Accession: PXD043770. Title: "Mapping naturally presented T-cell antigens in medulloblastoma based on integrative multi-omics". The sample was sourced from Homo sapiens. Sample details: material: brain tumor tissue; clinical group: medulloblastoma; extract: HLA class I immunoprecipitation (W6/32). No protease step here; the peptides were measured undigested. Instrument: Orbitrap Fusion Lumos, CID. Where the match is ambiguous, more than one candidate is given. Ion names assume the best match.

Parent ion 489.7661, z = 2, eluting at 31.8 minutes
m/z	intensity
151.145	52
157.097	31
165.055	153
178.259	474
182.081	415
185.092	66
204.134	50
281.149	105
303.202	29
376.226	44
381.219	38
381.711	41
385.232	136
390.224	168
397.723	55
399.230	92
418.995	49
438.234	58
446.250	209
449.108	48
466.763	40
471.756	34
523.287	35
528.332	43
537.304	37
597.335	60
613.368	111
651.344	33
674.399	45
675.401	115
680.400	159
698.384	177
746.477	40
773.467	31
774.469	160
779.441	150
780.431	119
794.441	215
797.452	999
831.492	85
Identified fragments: y1 = 182.08, y2 = 281.15, y6 = 680.40, y7 = 794.44, y7(2+) = 397.72, y8(2+) = 446.25, b2 = 185.09, b6 = 597.34, b7 = 698.38, b8 = 797.45, b8(2+) = 399.23, b8-H2O = 779.44, b8-NH3 = 780.43, b8-H2O(2+) = 390.22, a2 = 157.10
First choice: SPNGKLTVY (99%)
Modified residues: none
Share of listed intensity explained: 60%
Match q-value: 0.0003
From protein: Beta-arrestin-1 (ARRB1, P49407)
Protein positions: 13-21
Protein's organism: Homo sapiens
Observed mass: 977.518 Da
Order taken from the database: G4-L6